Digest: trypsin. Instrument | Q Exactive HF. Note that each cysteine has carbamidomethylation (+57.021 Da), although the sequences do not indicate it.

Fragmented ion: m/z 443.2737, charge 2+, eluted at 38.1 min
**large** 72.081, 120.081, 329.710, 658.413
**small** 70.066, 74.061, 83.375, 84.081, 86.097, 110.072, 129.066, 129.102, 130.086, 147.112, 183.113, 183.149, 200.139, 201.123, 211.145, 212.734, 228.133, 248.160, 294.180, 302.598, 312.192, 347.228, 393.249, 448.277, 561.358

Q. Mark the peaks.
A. 147.11 [y1 +K], 248.16 [y2 +T], 347.23 [y3 +V], 448.28 [y4 +T], 561.36 [y5 +I], 658.41 [y6 +P], 329.71 [y6 2+], 129.07 [b2 +AG], 228.13 [b3 +V], 129.10 [y1-H2O], 130.09 [y1-NH3], 200.14 [a3], 183.11 [internal TV-H2O], 183.15 [internal PI-CO], 201.12 [internal TV], 211.15 [internal PI], 294.18 [internal PIT-H2O], 312.19 [internal PIT], 70.07 [imm. P], 72.08 [imm. V], 74.06 [imm. T], 84.08 [imm. K-NH3], 86.10 [imm. L/I]

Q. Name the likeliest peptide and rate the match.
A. AGVPITVTK
Confidence: 99%

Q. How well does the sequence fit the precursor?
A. The m/z should be 443.2738 in theory, so the error is -0.3 ppm.

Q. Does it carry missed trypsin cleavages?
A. None.

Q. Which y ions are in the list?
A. y1, y2, y3, y4, y5 and y6.